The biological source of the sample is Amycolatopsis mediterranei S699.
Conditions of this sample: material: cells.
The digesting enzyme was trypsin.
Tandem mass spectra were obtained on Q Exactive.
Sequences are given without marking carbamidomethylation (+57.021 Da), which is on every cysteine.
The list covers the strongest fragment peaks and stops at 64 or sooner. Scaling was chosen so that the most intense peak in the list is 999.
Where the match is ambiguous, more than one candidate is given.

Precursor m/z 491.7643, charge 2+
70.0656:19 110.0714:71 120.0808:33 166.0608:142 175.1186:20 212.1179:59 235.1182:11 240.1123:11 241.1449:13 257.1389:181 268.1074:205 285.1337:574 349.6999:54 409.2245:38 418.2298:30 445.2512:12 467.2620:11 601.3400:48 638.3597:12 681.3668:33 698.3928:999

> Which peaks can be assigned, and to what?
70.0656 = Imm-P, 110.0714 = Imm-H, 120.0808 = Imm-F, 175.1186 = y1, 235.1182 = int(HP), 257.1389 = a2, 285.1337 = b2, 349.6999 = y7 2+, 418.2298 = y8 2+, 445.2512 = y4, 467.2620 = int(PGVNV), 601.3400 = y6, 681.3668 = y7-NH3, 698.3928 = y7

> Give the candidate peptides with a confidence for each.
FHPGVNVGR
Certainty: high
Next best: none